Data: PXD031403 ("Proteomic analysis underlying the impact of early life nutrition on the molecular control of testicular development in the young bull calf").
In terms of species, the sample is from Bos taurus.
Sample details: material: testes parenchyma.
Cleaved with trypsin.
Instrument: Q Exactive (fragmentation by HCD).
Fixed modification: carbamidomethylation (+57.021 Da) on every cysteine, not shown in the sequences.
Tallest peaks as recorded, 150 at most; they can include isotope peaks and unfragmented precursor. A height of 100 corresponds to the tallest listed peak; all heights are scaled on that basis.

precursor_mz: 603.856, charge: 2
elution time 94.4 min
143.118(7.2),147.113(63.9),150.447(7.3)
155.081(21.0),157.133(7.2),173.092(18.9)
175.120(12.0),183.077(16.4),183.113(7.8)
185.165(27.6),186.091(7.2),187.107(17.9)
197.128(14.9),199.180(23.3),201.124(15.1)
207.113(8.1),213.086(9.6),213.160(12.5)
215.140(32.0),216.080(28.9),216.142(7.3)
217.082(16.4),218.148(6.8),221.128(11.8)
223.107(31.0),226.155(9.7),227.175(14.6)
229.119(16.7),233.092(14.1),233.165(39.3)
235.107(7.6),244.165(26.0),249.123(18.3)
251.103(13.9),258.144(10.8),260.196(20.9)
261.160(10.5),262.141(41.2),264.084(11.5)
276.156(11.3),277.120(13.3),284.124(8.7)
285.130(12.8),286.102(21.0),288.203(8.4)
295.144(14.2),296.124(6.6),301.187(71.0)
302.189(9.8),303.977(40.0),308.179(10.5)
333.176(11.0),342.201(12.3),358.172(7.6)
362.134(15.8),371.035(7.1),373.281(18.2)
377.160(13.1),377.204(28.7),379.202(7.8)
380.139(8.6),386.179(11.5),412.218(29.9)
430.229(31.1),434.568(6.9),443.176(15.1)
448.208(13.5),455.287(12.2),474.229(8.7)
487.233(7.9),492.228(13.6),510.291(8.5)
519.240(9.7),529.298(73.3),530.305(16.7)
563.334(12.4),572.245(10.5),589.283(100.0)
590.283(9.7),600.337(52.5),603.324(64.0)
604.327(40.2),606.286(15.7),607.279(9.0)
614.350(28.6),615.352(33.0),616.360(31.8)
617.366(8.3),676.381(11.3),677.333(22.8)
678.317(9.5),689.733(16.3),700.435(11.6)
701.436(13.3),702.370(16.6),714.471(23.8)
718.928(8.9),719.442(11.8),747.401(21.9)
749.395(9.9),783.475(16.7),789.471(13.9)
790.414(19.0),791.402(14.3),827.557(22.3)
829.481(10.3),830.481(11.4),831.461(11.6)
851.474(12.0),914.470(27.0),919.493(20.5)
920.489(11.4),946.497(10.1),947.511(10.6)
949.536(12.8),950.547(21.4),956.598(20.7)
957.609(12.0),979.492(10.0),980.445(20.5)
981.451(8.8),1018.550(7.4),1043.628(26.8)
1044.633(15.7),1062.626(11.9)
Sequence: YSEIDIILLK
P(correct): 90%
Mods: none | Chemical formula: C57H95N11O17 | Bonds covered: 7 of 9 | Source protein: Transportin 2 (TNPO2, A0A3Q1MEC9) | Protein positions: 393-402 | Taxon: Bos taurus | Observed mass: 1205.697 Da
Fragment annotation: y1 (147.113) | a2 (223.107) | y9 (1043.628) | y6 (714.471) | y7 (827.557) | y2 (260.196) | y8 (956.598) | y3 (373.281) | b3-H2O (362.134) | y9 isotope (1044.633) | b2-H2O (233.092) | b2 (251.103) | y8 isotope (957.609) | b8 (947.511) | b3 (380.139)